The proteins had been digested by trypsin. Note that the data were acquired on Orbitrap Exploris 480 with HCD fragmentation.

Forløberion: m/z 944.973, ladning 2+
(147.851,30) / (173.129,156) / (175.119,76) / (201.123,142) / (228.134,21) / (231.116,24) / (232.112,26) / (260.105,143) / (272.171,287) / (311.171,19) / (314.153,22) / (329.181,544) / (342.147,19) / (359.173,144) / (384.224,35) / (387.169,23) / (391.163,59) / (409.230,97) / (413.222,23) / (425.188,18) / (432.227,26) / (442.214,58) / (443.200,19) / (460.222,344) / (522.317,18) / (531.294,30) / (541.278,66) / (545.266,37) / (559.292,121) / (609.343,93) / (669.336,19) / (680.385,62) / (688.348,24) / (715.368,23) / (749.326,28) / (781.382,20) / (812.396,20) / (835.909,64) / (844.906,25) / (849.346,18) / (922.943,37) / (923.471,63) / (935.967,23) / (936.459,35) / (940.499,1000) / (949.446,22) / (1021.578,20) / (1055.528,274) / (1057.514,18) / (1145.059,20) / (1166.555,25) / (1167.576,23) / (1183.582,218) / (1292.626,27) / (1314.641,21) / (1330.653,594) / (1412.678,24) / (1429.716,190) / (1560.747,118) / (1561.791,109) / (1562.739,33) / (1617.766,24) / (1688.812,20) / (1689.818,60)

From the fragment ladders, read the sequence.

The precursor appears at m/z 944.973 with charge 2+; its neutral mass is 1887.931 Da.

With water plus a proton (19.018) as the starting point, the y ladder from the C-terminus reads:
y1 175.119: +156.101 = R
y2 272.171: +97.052 = P
y3 409.230: +137.059 = H
y4 522.317: +113.087 = L/I
y5 609.343: +87.026 = S
y6 680.385: +71.042 = A
y8 940.499: +260.114 = a mass that would fit L/I + M(+15.99), or P + Y
y9 1055.528: +115.029 = D
y10 1183.582: +128.054 = Q
y11 1330.653: +147.071 = F
y12 1429.716: +99.063 = V
y13 1560.747: +131.031 = M
y14 1688.812: +128.065 = Q
Spacing between the final y ion and MH+: 200.13 = a mass that would fit L/I + S, or T + V

b series, read from the N-terminus, beginning at a proton (1.007):
b2 201.123: +200.116 = a mass that would fit L/I + S, or T + V
b3 329.181: +128.058 = Q
b4 460.222: +131.041 = M
b5 559.292: +99.070 = V
b ion 949.446: +390.154 = an open gap
b ion 1617.766: +668.320 = an open gap
Step from the last b ion to MH+ less water: 253.16 = a mass that would fit P + R

Together the steps give {200.116}QMVFQD{260.114}ASLHPR, with each open stretch written as its mass. Read L as L or I.

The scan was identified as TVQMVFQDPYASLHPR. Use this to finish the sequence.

Gap 200.116 -> TV (200.116)
Gap 260.114 -> PY (260.116)
Total: 1887.930 Da calculated, 1887.931 Da from the precursor.

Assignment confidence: 99%
Fragment assignments: 173.129 [a2], 175.119 [y1], 201.123 [b2], 228.134 [internal-VQ], 231.116 [internal-MV], 232.112 [internal-QM-CO], 260.105 [internal-QM], 272.171 [y2], 311.171 [b3-H2O], 329.181 [b3], 359.173 [internal-VQM], 391.163 [internal-FQD], 409.230 [y3], 432.227 [a4], 442.214 [b4-H2O], 443.200 [b4-NH3], 460.222 [b4], 522.317 [y4], 531.294 [a5], 541.278 [b5-H2O], 559.292 [b5], 609.343 [y5], 669.336 [internal-PYASLH], 680.385 [y6], 688.348 [b6-H2O], 715.368 [y12²⁺], 835.909 [y14-H2O²⁺], 844.906 [y14²⁺], 923.471 [y8-NH3], 935.967 [parent-H2O²⁺], 936.459 [parent-NH3²⁺], 940.499 [y8], 949.446 [b8], 1055.528 [y9], 1166.555 [y10-NH3], 1183.582 [y10], 1330.653 [y11], 1412.678 [y12-NH3], 1429.716 [y12], 1560.747 [y13], 1617.766 [b14], 1688.812 [y14]